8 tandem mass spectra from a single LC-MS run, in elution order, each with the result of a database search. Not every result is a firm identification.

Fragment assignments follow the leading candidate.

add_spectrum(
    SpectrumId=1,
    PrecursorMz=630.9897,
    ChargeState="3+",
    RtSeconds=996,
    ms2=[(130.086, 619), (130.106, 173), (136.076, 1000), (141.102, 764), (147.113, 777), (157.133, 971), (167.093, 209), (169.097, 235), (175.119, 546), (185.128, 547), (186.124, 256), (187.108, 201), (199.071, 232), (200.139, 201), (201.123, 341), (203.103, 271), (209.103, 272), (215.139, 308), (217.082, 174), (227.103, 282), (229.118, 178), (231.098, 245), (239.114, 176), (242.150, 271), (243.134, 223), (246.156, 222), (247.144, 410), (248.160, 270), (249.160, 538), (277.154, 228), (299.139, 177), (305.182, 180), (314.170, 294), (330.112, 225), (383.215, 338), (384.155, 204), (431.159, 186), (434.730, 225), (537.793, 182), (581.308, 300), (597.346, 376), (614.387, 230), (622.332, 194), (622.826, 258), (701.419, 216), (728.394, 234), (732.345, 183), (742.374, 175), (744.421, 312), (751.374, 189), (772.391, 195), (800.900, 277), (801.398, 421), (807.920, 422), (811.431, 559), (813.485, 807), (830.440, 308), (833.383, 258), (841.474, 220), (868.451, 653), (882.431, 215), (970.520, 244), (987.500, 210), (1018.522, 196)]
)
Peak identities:
130.086: y(1)-NH3
136.076: immonium Y
147.113: y(1)
248.160: y(2)
811.431: y(7)
Best candidate: K[+57.0215]YYGVQFHPEVTHTK
ID confidence: 15%
Next best: [+57.0215]-KYYGVQFHPEVTHTK [10%]
The fragments leave the site open.

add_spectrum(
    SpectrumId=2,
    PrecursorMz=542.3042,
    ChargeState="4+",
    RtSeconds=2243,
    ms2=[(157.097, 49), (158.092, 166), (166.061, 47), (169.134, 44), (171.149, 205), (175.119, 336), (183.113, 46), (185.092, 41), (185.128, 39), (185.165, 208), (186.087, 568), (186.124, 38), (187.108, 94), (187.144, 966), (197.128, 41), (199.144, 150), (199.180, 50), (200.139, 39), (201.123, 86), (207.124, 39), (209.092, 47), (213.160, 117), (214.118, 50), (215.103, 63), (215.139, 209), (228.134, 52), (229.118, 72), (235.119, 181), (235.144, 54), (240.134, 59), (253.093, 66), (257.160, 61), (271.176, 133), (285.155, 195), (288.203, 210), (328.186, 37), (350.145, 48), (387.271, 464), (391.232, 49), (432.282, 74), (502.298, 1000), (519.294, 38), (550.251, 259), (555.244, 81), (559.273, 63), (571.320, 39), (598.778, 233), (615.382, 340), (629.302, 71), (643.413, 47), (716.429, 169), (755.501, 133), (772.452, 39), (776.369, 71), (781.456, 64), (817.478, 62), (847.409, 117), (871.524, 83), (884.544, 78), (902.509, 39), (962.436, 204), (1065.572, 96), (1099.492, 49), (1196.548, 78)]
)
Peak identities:
157.097: internal-GV
158.092: a(2)
175.119: y(1)
183.113: internal-VT-H2O
185.165: internal-VI-CO
186.087: b(2)
187.108: internal-DV-CO
187.144: internal-TL-CO
197.128: internal-TL-H2O
201.123: internal-VT
213.160: internal-VI
215.103: internal-DV
215.139: internal-TL
229.118: internal-LD
257.160: a(3)
271.176: y(2)-NH3
285.155: b(3)
288.203: y(2)
328.186: internal-LDV
387.271: y(3)
502.298: y(4)
615.382: y(5)
716.429: y(6)
817.478: y(7)
Best candidate: [+57.0215]-AGVYDKNKLFGVTTLDVIR
ID confidence: 75%

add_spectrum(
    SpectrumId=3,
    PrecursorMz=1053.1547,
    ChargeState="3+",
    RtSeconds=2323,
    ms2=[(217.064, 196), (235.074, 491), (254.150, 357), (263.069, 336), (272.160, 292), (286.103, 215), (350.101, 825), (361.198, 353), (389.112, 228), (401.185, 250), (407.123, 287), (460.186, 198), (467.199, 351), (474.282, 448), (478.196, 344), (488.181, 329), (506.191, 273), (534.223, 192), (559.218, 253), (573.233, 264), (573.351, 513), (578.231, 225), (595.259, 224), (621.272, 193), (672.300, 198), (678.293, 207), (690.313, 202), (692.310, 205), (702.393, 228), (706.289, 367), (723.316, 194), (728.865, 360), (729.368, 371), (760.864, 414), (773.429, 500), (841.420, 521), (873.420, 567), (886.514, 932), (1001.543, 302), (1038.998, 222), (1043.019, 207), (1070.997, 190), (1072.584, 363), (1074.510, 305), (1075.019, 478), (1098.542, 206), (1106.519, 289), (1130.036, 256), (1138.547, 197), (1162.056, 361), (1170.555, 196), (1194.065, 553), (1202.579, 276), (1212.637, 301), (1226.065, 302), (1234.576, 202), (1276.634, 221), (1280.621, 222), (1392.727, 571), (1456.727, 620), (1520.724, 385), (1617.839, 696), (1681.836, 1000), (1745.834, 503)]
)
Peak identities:
254.150: b(3)-H2O
272.160: b(3)
350.101: internal-SM[+15.9949]D
361.198: y(2)
401.185: b(4)-H2O
407.123: internal-SM[+15.9949]DG
474.282: y(3)
534.223: b(5)
573.233: b(6)-H2O
573.351: y(4)
672.300: b(7)-H2O
690.313: b(7)
702.393: y(5)
760.864: y(13)++
773.429: y(6)
873.420: y(16)++
886.514: y(7)
1001.543: y(8)
1070.997: y(20)++
1072.584: y(9)
1106.519: y(21)++
1170.555: y(22)++
1226.065: y(23)-NH3++
1234.576: y(23)++
1520.724: y(13)
1745.834: y(16)
Best candidate: ALSM[+15.9949]DGVQQANSGHPGAPMGM[+31.9898]ADIAEVLWR
ID confidence: 60%
Next best: ALSM[+15.9949]DGVQQANSGHPGAPM[+31.9898]GMADIAEVLWR [25%]
The fragments leave the site open.
Taxon: Aliivibrio salmonicida

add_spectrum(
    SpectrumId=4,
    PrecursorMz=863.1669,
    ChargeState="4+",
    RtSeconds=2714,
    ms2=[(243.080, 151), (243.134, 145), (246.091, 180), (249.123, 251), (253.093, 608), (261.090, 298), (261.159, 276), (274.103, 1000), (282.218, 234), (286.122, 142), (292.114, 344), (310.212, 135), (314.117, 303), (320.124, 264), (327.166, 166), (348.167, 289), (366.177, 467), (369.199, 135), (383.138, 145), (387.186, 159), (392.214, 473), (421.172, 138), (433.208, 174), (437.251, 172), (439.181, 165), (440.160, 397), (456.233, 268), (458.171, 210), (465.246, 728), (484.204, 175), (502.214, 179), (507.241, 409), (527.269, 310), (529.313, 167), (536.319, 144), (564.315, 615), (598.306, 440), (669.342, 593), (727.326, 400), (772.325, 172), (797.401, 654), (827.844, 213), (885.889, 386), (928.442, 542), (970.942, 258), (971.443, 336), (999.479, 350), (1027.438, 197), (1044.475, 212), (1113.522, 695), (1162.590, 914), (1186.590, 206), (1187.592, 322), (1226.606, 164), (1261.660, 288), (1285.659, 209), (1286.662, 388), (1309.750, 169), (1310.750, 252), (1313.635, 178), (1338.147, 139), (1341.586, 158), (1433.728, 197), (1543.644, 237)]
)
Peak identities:
243.080: b(2)-H2O
261.090: b(2)
274.103: internal-N[+0.9840]GT
314.117: b(3)-H2O
369.199: y(3)
456.233: y(4)
458.171: b(5)-H2O
527.269: y(5)
529.313: internal-PVGFK
598.306: y(6)
669.342: y(7)
797.401: y(8)
928.442: y(9)
999.479: y(10)
1113.522: y(11)
1226.606: y(12)
1285.659: b(13)-H2O
1313.635: y(13)
1338.147: y(27)++
Best candidate: EMASGLSVPVGFKN[+0.9840]GTDGSLSTSINAMQAAASGHR
ID confidence: 90%
Share of listed intensity explained: 35%
Taxon: Aliivibrio salmonicida

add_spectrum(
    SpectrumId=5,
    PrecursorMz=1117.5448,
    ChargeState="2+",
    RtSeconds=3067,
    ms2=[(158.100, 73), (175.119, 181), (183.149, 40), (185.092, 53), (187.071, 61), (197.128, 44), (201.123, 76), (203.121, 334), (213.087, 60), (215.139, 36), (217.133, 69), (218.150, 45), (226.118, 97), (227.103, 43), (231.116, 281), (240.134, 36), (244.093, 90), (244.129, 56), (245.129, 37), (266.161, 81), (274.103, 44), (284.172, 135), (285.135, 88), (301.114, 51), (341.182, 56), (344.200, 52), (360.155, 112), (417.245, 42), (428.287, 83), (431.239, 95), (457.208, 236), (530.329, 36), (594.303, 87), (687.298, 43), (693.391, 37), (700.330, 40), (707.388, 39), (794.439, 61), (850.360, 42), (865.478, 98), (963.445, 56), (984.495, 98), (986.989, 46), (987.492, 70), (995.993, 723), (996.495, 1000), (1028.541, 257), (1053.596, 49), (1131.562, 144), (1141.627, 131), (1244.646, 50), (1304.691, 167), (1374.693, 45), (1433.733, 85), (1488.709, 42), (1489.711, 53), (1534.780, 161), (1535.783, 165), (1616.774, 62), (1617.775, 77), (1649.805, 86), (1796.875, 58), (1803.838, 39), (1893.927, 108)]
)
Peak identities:
203.121: a(2)
231.116: b(2)
244.093: internal-GEG
266.161: y(2)-H2O
274.103: internal-SGE
284.172: y(2)
344.200: b(3)
594.303: y(4)
707.388: y(5)
984.495: y(8)
1131.562: y(9)
1244.646: y(10)
1488.709: y(12)
1489.711: y(12) 13C
1616.774: y(14)
1617.775: y(14) 13C
Best candidate: MVLSGEGADEIFGGYLYFHK isolated at M+1
ID confidence: 90%
Share of listed intensity explained: 24%
Taxon: Aliivibrio salmonicida
Probable second peptide in the scan: KDPPFDTEYIYATYILER, charge 2, m/z 1117.55; its peaks: y(1) 175.119, b(2) 244.129, b(3) 341.182, y(3) 417.245, y(4) 530.329, y(5) 693.391, b(6) 700.330, y(6) 794.439, y(7) 865.478, y(8) 1028.541, y(9) 1141.627, y(10) 1304.691, y(11) 1433.733, y(12) 1534.780, y(13) 1649.805, y(14) 1796.875, y(15) 1893.927

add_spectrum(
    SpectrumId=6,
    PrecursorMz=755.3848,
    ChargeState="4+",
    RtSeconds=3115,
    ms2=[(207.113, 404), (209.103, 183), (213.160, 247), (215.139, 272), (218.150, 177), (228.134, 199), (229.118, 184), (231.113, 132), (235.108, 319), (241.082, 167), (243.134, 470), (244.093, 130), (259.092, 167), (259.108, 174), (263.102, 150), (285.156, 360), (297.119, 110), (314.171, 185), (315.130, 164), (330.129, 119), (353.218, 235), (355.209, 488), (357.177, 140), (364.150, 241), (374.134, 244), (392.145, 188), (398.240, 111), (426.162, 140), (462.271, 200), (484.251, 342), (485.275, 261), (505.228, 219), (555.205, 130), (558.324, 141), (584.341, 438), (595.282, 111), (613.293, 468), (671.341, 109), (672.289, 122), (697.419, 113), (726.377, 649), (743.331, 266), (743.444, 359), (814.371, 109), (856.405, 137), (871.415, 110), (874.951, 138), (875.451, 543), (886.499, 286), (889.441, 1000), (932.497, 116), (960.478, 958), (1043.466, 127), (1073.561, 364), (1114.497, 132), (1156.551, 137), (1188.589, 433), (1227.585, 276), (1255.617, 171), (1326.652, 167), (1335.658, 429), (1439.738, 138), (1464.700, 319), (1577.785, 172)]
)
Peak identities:
207.113: internal-AY-CO
209.103: internal-HA
213.160: internal-IV
215.139: internal-IE-CO
218.150: y(2)
229.118: internal-EV
235.108: internal-AY
241.082: internal-EE-H2O
243.134: internal-IE
244.093: internal-AGD
259.092: internal-EE
263.102: internal-FD
297.119: internal-EGQ-H2O
314.171: b(3)
315.130: internal-EGQ
330.129: internal-AEE
355.209: y(3)
357.177: internal-QEV
374.134: internal-EFD-H2O
392.145: internal-EFD
484.251: y(4)
485.275: internal-QEVK
505.228: internal-IEFD
595.282: y(5)-H2O
613.293: y(5)
726.377: y(6)
856.405: b(8)
889.441: y(7)
960.478: y(8)
1073.561: y(9)
1188.589: y(10)
1227.585: b(12)
1335.658: y(11)
1439.738: b(14)
1464.700: y(12)
1577.785: y(13)
Best candidate: IAEEGQEVKAGDIVIEFDLAYLEEHAK isolated at M+2
ID confidence: 98%
Share of listed intensity explained: 66%
Taxon: Aliivibrio salmonicida

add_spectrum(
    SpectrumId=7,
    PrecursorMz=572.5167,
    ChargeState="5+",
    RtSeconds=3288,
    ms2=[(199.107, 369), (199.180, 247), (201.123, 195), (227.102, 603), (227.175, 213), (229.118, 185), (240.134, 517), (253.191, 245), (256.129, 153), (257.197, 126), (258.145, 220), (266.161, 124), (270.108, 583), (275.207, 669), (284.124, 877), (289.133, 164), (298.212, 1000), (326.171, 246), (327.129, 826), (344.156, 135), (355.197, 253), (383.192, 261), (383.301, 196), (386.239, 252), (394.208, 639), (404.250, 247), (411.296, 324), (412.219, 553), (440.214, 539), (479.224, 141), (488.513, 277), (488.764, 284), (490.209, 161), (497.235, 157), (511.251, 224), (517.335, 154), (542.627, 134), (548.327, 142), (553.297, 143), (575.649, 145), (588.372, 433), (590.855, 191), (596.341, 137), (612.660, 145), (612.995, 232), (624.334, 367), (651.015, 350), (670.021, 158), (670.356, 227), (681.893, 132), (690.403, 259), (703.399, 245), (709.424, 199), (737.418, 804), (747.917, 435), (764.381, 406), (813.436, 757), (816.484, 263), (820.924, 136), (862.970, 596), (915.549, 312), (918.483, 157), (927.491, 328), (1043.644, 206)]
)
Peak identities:
199.107: internal-PE-CO
199.180: internal-IL-CO
201.123: internal-EV-CO
227.102: internal-PE
227.175: internal-IL
229.118: internal-EV
240.134: internal-EK-H2O
257.197: y(2)-H2O
258.145: internal-EK
266.161: internal-HK
270.108: internal-PGD
275.207: y(2)
284.124: internal-GPE
298.212: b(3)
326.171: internal-PEV
327.129: internal-PGDG
383.192: internal-LPGD
383.301: a(4)
386.239: y(3)-H2O
404.250: y(3)
411.296: b(4)
440.214: internal-PGDGI
497.235: internal-PGDGIG
517.335: y(4)
542.627: y(14)+++
575.649: y(15)+++
588.372: y(5)
590.855: y(10)++
651.015: y(17)+++
670.021: y(18)+++
670.356: y(18)+++ 13C
681.893: y(12)-NH3++
690.403: y(12)++
703.399: y(6)
709.424: a(8)
737.418: b(8)
747.917: y(13)++
813.436: y(14)++
816.484: y(7)
862.970: y(15)++
915.549: y(8)
918.483: y(16)-H2O++
927.491: y(16)++
1043.644: y(9)
Best candidate: IAILPGDGIGPEVMDQAHKVLDAIEKK isolated at M+1
ID confidence: 99%
Share of listed intensity explained: 76%
Taxon: Aliivibrio salmonicida

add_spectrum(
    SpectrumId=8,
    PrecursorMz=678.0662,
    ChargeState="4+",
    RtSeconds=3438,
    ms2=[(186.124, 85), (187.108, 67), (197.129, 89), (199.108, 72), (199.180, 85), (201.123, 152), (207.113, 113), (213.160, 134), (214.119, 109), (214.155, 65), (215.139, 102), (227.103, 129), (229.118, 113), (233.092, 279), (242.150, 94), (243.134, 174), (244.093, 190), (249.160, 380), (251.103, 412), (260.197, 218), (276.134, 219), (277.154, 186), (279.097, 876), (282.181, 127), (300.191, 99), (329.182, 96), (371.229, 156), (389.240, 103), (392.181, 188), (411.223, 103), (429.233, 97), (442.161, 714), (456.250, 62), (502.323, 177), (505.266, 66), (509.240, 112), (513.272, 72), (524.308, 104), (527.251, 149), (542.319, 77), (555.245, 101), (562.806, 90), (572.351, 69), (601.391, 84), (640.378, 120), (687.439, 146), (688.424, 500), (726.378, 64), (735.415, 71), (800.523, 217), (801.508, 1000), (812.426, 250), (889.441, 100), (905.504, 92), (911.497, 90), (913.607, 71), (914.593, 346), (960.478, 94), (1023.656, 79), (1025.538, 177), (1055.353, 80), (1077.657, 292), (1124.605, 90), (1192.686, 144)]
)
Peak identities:
456.250: y(9)++
513.272: y(10)++
562.806: y(11)++
640.378: y(6)
812.426: y(8)
911.497: y(9)
1025.538: y(10)
1055.353: b(9)
1124.605: y(11)
Best candidate: GVIDPEFEDAAFQLVNVGDHSGLVK with an iron(III) ion in place of three protons (+52.911 Da) (unlocalised)
ID confidence: 40%

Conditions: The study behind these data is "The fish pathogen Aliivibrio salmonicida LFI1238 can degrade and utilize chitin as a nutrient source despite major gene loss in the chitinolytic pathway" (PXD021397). Species: Aliivibrio salmonicida LFI1238. Experimental condition: strain: LFI1238; medium: minimal medium with 1% beta-chitin as sole carbon source; time: mid-exponential phase. The protein sample was treated with trypsin for digestion. Spectra from Q Exactive, fragmentation method HCD.